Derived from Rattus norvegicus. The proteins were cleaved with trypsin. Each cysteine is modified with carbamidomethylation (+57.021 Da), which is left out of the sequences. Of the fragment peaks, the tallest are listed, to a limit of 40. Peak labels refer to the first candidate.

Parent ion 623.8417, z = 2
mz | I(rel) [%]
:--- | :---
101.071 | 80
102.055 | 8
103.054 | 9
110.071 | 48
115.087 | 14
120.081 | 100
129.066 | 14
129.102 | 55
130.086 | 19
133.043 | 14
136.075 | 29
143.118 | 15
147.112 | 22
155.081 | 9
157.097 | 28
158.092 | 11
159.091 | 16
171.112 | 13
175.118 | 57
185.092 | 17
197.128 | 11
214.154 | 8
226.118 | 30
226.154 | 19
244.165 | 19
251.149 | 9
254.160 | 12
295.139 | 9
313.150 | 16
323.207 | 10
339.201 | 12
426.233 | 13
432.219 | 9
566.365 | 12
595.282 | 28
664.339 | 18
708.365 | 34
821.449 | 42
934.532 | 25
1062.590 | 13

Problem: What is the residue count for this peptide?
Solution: Residues: 11.

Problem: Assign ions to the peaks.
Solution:
* 175.12 = y1+
* 432.22 = y4+
* 595.28 = y5+
* 708.37 = y6+
* 821.45 = y7+
* 934.53 = y8+
* 1062.59 = y9+
* 185.09 = b2+
* 313.15 = b3+
* 426.23 = b4+
* 158.09 = y1-NH3+
* 295.14 = b3-H2O+
* 157.10 = a2+
* 339.20 = int. PQL
* 101.07 = Q immonium
* 136.08 = Y immonium

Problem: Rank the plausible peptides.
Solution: SPQLLIYAAN(deam)R, probability 98%

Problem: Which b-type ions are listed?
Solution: b2, b3 and b4.